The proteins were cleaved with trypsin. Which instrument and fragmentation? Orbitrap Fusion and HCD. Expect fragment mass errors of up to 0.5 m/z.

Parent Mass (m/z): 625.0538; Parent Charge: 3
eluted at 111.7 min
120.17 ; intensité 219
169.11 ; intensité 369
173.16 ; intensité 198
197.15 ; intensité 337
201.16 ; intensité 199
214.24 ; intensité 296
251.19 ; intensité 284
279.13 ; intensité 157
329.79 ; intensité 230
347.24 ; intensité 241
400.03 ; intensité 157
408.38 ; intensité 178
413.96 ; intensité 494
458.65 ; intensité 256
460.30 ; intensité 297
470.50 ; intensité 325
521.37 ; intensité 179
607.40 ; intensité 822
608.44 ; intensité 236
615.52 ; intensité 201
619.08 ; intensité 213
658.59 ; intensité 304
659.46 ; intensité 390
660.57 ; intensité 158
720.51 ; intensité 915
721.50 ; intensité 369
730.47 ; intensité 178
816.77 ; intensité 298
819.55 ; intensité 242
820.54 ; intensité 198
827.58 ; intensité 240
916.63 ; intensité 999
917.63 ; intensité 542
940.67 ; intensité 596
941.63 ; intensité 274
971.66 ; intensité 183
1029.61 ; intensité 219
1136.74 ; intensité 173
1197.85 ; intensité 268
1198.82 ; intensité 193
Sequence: QLLALHPALPVLFLTAR [very strong, 99%]
Monoisotopic mass: 1872.1349 Da
Matched intensity: 63%
Neutral mass: 1872.140 Da
Order taken from the database: Q1-L2, L3-H6, P7-A8, T15-R17
Annotation: 347.24 -> y3+ | 460.30 -> y4+ | 607.40 -> y5+ | 720.51 -> y6+ | 819.55 -> y7+ | 916.63 -> y8+ | 458.65 -> y8++ | 1029.61 -> y9+ | 1197.85 -> y11+ | 816.77 -> y15++ | 408.38 -> b4-H2O+ | 521.37 -> b5-H2O+ | 413.96 -> b8-H2O++ | 470.50 -> b9-H2O++ | 1136.74 -> b11-NH3+ | 214.24 -> a2+ | 619.08 -> parent-H2O+++ | 120.17 -> F immonium | 608.44 -> y5+ isotope | 721.50 -> y6+ isotope | 917.63 -> y8+ isotope | 1198.82 -> y11+ isotope